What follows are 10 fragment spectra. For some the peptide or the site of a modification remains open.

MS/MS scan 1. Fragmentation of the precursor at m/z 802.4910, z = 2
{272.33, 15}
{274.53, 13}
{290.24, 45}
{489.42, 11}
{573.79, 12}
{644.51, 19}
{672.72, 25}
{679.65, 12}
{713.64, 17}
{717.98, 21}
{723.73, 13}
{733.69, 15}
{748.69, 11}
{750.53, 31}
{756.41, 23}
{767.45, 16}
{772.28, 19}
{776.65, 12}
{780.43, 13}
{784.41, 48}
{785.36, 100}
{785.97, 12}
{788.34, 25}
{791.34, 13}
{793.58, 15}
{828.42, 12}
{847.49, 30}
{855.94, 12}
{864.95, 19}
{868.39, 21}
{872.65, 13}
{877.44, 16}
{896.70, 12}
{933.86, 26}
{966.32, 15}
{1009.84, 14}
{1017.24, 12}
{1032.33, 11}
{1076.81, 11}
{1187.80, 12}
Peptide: SALVIQAHARGLLVR
Estimated confidence: 0.50
Close rivals: other (0.50)
Ions assigned: 784.41: y7 | 713.64: y6 | 272.33: b3 | 793.58: precursor-H2O^2 | 274.53: y2 | 723.73: y13^2

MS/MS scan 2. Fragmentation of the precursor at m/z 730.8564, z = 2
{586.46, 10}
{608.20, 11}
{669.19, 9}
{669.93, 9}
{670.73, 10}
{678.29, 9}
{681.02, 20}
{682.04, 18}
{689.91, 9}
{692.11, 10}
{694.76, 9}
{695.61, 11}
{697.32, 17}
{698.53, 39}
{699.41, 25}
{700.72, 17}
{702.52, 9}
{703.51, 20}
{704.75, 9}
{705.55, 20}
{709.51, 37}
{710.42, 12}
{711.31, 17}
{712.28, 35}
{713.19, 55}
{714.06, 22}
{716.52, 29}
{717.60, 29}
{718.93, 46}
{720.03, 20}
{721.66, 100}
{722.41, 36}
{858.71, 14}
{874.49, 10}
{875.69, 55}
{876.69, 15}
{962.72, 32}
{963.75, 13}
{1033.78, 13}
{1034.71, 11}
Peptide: unidentified

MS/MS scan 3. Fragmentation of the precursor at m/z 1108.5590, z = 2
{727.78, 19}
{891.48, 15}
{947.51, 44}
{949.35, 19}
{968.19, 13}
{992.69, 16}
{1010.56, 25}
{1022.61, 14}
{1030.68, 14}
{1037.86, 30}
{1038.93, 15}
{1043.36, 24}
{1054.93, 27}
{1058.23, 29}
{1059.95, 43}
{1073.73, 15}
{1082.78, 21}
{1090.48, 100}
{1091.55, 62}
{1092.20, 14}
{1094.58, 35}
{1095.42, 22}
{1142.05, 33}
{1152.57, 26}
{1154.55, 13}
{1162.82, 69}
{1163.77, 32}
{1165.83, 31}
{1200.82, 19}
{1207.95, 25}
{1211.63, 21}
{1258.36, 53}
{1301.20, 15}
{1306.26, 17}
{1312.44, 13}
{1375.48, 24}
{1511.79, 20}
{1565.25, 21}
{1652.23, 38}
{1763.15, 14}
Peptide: unidentified

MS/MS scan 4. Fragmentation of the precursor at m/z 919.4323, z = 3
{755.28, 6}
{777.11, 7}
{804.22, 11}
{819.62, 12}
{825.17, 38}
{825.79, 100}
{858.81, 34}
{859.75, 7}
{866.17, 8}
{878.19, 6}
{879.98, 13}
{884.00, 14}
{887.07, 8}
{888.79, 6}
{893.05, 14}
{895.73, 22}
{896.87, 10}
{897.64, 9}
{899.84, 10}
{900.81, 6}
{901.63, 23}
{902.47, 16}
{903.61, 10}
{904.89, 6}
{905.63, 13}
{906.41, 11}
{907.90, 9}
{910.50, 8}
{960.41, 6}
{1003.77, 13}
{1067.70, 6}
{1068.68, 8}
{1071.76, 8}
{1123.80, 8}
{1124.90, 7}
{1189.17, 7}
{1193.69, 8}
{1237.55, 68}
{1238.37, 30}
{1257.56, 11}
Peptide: unassigned

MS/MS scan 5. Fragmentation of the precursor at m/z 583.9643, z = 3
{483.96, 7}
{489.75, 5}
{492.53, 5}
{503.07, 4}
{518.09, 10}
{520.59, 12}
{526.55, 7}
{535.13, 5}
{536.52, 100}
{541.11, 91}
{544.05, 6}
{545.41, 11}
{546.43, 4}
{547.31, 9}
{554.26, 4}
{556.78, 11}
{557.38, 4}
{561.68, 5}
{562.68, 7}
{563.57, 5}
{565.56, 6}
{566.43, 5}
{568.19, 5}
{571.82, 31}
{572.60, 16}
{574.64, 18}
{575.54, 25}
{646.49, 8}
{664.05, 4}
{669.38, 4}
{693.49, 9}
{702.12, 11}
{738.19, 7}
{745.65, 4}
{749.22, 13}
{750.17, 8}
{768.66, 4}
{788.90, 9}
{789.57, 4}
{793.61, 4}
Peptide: none found

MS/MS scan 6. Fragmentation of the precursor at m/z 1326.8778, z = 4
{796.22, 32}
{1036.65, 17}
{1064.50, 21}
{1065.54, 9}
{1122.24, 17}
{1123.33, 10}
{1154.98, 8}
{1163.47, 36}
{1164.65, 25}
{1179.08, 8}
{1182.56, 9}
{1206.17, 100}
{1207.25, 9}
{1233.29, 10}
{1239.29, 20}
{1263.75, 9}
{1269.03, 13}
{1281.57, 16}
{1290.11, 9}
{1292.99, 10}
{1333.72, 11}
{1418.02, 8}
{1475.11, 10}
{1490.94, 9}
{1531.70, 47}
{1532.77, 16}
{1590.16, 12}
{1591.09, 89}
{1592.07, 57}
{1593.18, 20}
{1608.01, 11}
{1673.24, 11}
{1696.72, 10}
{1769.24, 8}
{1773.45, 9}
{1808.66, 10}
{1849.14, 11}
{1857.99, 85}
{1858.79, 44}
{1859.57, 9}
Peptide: no peptide assigned

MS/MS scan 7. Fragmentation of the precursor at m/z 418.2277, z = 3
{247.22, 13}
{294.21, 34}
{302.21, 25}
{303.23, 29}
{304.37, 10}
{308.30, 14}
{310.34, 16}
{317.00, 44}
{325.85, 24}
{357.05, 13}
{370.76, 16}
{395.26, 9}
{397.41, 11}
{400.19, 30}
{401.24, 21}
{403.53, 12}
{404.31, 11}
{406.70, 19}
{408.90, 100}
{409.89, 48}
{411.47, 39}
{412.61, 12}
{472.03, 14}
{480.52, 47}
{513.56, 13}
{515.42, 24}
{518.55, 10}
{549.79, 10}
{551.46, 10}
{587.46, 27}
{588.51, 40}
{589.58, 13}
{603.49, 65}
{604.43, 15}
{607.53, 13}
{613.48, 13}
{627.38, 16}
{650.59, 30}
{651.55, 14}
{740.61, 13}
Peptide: IGHVSGVAEVER
Estimated confidence: 0.35
Close rivals: other (0.65)
Ions assigned: 603.49: y5 | 317.00: b7-H2O^2 | 650.59: b7 | 325.85: b7^2 | 515.42: y4-NH3 | 604.43: y5 iso1 | 308.30: b3 | 651.55: b7 iso1 | 403.53: y3 | 551.46: b6

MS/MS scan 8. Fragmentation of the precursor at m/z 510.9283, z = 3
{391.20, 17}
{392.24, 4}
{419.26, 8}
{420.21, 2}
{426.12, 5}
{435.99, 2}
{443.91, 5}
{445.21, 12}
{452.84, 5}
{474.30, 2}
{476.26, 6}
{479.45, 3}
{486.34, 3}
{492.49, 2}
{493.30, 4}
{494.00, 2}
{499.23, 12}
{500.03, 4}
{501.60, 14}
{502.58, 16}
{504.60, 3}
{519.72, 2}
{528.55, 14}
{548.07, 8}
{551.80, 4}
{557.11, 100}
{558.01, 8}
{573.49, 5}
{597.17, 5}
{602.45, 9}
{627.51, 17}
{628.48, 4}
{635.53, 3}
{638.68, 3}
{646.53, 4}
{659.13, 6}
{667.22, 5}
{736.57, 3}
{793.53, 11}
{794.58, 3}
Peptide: DSSWPKAWSTPLR
Estimated confidence: 0.30
Close rivals: other (0.70)
Ions assigned: 528.55: y9^2 | 476.26: b4 | 486.34: y4

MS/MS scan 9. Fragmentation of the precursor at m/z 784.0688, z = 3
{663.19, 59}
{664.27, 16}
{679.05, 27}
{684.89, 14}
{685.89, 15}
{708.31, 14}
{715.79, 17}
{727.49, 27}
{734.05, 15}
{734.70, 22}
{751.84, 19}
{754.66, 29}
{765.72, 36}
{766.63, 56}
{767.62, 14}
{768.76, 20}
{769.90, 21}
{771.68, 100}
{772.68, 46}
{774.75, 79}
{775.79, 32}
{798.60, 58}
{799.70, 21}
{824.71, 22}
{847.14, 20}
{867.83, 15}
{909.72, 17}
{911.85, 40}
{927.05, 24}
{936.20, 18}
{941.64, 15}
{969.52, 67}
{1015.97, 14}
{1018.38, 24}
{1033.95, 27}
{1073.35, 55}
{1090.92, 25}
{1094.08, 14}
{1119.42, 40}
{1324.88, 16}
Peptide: LGNEDELILLEEAIPYHPER
Estimated confidence: 0.90
Molecular formula: C105H164N26O35 | Organism: Selaginella moellendorffii
Ions assigned: 771.68: b7 | 798.60: y6 | 772.68: b7 iso1 | 911.85: y7 or y15^2 | 1119.42: y19^2 | 754.66: b7-NH3 | 1033.95: y17^2 | 1090.92: y18^2 | 799.70: y6 iso1 | 847.14: y14^2 | 734.05: y12^2

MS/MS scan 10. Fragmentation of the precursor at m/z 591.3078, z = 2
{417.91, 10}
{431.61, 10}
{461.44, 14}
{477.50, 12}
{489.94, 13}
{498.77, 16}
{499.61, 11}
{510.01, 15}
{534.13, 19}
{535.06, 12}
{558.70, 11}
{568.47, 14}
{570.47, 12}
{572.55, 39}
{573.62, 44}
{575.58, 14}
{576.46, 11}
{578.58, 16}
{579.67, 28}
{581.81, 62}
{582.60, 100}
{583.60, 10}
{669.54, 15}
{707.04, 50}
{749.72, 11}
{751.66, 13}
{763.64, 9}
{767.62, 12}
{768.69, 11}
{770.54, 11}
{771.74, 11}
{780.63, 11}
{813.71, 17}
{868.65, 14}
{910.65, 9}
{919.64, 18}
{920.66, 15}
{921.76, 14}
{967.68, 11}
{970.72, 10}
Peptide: no reliable match

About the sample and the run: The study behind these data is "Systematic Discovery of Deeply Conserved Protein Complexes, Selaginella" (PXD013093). Biological source: Selaginella moellendorffii. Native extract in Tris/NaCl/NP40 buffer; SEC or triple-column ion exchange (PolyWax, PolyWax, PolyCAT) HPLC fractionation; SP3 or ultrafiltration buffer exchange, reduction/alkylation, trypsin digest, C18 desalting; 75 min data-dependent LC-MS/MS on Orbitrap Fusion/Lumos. Digestion enzyme: trypsin. Instrument of acquisition: Orbitrap Fusion Lumos. Fragment m/z values are accurate only to about 0.5.